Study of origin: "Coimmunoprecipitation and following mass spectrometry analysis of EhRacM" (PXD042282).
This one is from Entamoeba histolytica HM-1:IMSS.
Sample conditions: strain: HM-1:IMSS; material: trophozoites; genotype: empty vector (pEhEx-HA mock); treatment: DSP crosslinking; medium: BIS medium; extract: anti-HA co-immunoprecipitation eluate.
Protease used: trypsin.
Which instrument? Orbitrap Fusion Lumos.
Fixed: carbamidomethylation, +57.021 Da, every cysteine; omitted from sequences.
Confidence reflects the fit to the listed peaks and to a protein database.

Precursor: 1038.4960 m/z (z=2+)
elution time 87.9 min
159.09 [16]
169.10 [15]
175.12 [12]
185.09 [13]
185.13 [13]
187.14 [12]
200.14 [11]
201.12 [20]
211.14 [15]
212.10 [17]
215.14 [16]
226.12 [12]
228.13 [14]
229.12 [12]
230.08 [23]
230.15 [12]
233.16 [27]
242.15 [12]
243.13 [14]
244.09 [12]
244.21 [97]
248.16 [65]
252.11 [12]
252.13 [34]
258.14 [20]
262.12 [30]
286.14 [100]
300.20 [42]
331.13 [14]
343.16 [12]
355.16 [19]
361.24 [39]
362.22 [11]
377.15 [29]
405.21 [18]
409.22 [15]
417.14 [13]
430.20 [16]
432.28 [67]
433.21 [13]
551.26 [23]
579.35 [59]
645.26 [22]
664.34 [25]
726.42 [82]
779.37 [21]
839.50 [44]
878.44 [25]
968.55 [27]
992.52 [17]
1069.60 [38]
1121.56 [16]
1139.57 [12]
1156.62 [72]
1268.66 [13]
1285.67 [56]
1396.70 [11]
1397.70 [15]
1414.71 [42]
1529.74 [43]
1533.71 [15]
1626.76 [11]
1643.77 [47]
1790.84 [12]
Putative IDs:
#1 GDIFNDEESTEIFFALTK | secure
Mods: none; Intensity explained: 64%; Protein match: Coatomer subunit gamma (EHI_012500, A0A8U0WP21); Species: Entamoeba histolytica; Residues whose order the peaks leave open: G1-I3, T17-K18
Fragment matches: b3 = 286.14, y6 = 726.42, y10 = 1156.62, y4 = 432.28, y2 = 248.16, y5 = 579.35, y11 = 1285.67, y14 = 1643.77, y7 = 839.50, y13 = 1529.74, y12 = 1414.71, y3 = 361.24, y9 = 1069.60, internal-FN = 262.12, internal-FND = 377.15, y8 = 968.55, internal-ND = 230.08, b6-NH3 = 645.26, a3 = 258.14, internal-DI-CO = 201.12, a4 = 405.21, internal-LT = 215.14, y12-NH3 = 1397.70, internal-EI = 243.13, internal-AL = 185.13, b4 = 433.21, y11-NH3 = 1268.66, internal-LT-CO = 187.14, internal-DI = 229.12, y15 = 1790.84, y2-H2O = 230.15, y12-H2O = 1396.70, y14-NH3 = 1626.76